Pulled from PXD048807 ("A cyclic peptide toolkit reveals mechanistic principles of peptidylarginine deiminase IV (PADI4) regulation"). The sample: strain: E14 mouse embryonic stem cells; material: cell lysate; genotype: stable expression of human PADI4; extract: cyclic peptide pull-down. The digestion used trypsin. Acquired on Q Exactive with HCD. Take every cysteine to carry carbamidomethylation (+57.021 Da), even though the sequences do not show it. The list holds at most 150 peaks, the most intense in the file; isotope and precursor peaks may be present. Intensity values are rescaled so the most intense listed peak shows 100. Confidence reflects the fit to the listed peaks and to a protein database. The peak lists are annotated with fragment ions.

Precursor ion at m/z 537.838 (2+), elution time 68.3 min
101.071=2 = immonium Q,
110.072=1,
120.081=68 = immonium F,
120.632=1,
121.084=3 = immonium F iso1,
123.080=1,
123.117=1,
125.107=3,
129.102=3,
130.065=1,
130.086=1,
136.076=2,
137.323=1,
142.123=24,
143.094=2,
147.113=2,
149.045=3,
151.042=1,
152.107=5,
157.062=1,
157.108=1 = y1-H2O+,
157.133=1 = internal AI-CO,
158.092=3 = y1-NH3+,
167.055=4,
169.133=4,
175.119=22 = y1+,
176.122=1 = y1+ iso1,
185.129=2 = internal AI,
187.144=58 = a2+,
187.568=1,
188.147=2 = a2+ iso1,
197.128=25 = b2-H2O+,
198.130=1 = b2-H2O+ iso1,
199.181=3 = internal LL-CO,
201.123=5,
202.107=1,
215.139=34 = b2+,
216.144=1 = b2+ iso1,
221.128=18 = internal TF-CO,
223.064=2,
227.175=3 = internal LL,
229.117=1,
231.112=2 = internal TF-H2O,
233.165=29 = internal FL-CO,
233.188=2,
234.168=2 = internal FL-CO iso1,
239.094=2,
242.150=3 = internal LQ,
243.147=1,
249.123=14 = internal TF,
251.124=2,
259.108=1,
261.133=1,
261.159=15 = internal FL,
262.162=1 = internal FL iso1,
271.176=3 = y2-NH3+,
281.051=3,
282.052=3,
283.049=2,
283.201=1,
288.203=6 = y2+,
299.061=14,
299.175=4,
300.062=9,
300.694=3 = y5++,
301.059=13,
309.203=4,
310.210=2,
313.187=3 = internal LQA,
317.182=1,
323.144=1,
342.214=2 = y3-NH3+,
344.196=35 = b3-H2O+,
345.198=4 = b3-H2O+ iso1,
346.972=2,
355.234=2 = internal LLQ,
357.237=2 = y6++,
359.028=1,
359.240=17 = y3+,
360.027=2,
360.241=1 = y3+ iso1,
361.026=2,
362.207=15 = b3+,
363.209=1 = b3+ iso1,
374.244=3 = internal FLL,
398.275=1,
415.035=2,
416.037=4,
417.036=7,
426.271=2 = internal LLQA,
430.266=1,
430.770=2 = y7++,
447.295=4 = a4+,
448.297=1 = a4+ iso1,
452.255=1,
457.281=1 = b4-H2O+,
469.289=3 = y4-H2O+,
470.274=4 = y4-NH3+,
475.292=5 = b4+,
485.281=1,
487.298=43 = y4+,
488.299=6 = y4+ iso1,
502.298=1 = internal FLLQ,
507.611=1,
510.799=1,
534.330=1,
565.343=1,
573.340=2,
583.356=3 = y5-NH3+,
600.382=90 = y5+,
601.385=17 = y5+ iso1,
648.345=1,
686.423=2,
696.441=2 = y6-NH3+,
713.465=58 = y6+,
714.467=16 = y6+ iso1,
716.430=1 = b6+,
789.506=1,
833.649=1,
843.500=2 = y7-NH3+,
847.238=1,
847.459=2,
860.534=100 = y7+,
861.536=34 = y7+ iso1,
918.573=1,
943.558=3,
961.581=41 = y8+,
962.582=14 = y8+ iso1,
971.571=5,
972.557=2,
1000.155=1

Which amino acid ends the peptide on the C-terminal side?
R, that is, arginine.

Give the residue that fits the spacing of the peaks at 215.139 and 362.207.
A gap of 147.068 fits phenylalanine (F), residue mass 147.068.

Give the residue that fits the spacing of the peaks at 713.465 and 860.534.
The gap amounts to 147.069; the matching residue is phenylalanine (F) at residue mass 147.068.

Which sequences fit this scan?
ITFLLQAIR
Confidence in the match: confident

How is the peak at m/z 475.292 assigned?
The m/z 475.292 peak is b4+, meaning the first 4 residues (ITFL), charge 1+.

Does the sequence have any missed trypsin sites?
No missed cleavages.

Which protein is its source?
Importin-5 (Ipo5, Q8BKC5), residues 42 to 50.

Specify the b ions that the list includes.
b2, b3, b4 and b6.